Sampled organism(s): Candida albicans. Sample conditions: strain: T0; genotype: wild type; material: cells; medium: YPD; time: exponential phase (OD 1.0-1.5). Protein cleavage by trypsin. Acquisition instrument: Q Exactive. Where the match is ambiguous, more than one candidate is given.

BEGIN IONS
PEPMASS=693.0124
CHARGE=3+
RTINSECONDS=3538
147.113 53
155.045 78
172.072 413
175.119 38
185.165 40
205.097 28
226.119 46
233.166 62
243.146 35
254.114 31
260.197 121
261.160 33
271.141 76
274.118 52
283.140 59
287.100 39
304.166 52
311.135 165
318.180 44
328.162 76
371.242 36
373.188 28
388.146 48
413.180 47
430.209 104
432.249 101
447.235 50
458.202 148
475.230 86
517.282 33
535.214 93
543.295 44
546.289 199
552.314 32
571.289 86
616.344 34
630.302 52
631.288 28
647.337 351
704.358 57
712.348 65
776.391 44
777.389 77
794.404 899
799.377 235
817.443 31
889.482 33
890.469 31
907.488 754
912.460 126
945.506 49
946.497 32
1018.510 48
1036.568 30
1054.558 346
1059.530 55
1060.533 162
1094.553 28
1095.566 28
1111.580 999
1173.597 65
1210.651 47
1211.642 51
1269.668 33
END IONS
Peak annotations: y1 175.119, y4 552.314, y5 712.348, y6 799.377, y7 912.460, y8 1059.530, y10 1269.668, b9 1018.510, y3-18 371.242
Assignment: YKPSAC(+57.02)TPLFISC(+57.02)YTLR 0.90
PTMs: carbamidomethylation on C6 and carbamidomethylation on C13
Formula: C94H145N23O26S2
Share of listed intensity explained: 9%
Cleavages seen: 7 of 16
Protein match: Methylthioribulose-1-phosphate dehydratase (MDE1, Q5AG73)
Order not fixed by the main ion series: Y1-T7, P8-L9, Y14-L16
Probably co-isolated: LVIDGALGTELER, 2+, precursor 693.38. Ions: y4 546.289, y5 647.337, y6 704.358, y7 817.443, y9 945.506, y10 1060.533